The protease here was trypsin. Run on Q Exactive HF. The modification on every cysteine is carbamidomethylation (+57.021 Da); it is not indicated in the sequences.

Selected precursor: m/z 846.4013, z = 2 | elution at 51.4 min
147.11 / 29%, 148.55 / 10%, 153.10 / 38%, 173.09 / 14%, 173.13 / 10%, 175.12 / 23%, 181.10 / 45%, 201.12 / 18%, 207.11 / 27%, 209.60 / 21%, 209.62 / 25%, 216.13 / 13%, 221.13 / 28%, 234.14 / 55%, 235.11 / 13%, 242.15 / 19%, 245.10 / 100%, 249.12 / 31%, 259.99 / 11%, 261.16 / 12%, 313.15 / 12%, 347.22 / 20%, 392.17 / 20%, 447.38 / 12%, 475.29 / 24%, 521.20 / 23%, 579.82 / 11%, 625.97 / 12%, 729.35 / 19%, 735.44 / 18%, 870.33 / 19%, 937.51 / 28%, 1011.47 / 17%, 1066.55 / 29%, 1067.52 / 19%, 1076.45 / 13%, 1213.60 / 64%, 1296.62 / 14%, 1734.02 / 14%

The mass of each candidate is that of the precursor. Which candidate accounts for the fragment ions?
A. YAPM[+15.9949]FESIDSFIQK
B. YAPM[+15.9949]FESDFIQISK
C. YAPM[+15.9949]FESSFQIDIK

Option B.

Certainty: 99%
Ions assigned: {"147.11": "y(1)", "234.14": "y(2)", "347.22": "y(3)", "475.29": "y(4)", "735.44": "y(6)", "937.51": "y(8)", "1066.55": "y(9)", "1213.60": "y(10)", "729.35": "y(12)²⁺", "235.11": "b(2)", "216.13": "y(2)-H2O", "207.11": "a(2)", "392.17": "int(PM[+15.9949]F)"}